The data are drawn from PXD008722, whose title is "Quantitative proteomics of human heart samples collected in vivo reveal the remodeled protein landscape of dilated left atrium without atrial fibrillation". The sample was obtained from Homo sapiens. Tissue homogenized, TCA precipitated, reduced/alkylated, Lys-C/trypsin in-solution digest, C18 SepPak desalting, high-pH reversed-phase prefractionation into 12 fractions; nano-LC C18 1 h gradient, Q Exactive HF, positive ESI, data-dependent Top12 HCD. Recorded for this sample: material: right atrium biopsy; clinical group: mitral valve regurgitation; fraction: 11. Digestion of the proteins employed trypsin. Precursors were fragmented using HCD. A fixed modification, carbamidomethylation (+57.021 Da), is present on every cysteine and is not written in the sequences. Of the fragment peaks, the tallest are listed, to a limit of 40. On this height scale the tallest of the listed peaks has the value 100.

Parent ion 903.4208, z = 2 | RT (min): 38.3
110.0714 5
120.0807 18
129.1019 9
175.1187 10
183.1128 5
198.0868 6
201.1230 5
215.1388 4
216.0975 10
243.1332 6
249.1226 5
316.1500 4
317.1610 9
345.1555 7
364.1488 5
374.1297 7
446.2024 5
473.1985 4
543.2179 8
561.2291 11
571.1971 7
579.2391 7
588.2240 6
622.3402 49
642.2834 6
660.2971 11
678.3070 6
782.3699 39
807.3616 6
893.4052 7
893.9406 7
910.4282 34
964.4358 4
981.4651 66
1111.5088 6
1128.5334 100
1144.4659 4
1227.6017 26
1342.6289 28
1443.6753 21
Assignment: GGTFTDVFAQCPGGHVR (confidence 99%)
Modifications: only the fixed ones | Chemical formula: C78H116N24O24S | Monoisotopic mass: 1804.8315 Da | Precursor error: -2.5 ppm | Cleavages seen: 10 of 16 | Source protein: 5-oxoprolinase (OPLAH, O14841) | Order taken from the database: G1-T3, P12-V16
Matched peaks:
175.1187  y(1)
622.3402  y(6)
782.3699  y(7)
910.4282  y(8)
981.4651  y(9)
1128.5334  y(10)
1227.6017  y(11)
1342.6289  y(12)
1443.6753  y(13)
216.0975  b(3)
579.2391  b(6)
678.3070  b(7)
893.4052  y(8)-NH3
964.4358  y(9)-NH3
1111.5088  y(10)-NH3
198.0868  b(3)-H2O
345.1555  b(4)-H2O
446.2024  b(5)-H2O
561.2291  b(6)-H2O
660.2971  b(7)-H2O
807.3616  b(8)-H2O
249.1226  int(TF)
316.1500  int(TDV)
364.1488  int(FTD)
110.0714  imm H
120.0807  imm F